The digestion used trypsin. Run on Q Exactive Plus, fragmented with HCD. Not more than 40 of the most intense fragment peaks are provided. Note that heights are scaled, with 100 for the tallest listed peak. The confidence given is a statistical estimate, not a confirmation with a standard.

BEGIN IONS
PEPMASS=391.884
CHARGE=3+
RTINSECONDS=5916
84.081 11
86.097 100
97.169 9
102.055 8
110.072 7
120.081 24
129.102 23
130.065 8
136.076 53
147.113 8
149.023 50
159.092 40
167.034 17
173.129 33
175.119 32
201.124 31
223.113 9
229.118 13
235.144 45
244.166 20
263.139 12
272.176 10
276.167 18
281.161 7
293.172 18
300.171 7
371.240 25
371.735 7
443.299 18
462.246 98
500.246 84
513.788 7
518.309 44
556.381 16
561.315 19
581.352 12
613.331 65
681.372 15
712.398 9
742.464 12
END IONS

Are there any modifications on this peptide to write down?
Nope.

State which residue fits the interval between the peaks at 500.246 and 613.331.
The two peaks differ by 113.085; this matches leucine or isoleucine (L/I), residue mass 113.084.

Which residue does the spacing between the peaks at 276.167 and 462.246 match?
The gap is 186.079, which matches tryptophan (W), residue mass 186.079.

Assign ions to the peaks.
175.119: y1 +R; 276.167: y2 +T; 462.246: y3 +W; 561.315: y4 +V; 281.161: y4^2+; 500.246: b4; 613.331: b5 +I; 712.398: b6 +V; 223.113: y3-NH3^2+; 201.124: internal DI-CO; 229.118: internal DI; 86.097: imm. L/I; 159.092: imm. W

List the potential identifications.
LRDDIVWTR
Probability correct: 0.99

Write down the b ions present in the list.
b4, b5 and b6.

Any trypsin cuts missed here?
1 altogether: after R2.

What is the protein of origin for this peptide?
Midasin (Dmel\CG13185, A8DYB0), residues 1428 to 1436.